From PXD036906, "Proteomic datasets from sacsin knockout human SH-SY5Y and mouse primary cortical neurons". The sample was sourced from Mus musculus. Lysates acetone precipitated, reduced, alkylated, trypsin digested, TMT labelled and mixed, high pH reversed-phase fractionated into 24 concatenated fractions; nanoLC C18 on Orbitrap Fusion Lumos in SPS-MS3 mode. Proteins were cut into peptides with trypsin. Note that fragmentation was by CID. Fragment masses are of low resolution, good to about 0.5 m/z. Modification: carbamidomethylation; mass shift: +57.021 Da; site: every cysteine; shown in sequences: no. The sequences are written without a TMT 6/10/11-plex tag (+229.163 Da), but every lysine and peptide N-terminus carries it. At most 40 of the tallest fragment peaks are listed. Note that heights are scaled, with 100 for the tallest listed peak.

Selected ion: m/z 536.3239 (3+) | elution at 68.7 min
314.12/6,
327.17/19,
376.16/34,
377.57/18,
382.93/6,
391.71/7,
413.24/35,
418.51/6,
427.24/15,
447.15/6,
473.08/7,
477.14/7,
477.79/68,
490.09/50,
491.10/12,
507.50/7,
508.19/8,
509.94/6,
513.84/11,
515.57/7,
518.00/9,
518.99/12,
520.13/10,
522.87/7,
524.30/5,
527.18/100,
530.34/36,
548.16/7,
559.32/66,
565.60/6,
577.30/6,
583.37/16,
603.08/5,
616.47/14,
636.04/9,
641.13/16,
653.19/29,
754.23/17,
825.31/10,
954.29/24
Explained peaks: {"376.16": "y1 +K", "490.09": "y2 +N", "653.19": "y3 +Y", "327.17": "y3^2", "391.71": "y4^2 +E", "427.24": "y5^2 +A", "641.13": "b4", "754.23": "b5 +I", "377.57": "b5^2", "825.31": "b6 +A", "413.24": "b6^2", "954.29": "b7 +E", "477.79": "b7^2", "559.32": "b8^2 +Y", "616.47": "b9^2 +N", "473.08": "y2-NH3", "530.34": "parent-H2O^3", "491.10": "y2 M+1"}
Best candidate: IQGIIAEYNK
Confidence: 99%
Elemental formula: C68[13C]8H125N15[15N]2O20 | Precursor error: +0.2 ppm | Bond coverage: 6 of 9 | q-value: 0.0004 | From protein: TBC1 domain family member 9 (Tbc1d9, Q3UYK3) | Location: 119-128 | Precursor neutral mass: 1605.950 Da | Stretches of unproven order: I1-I4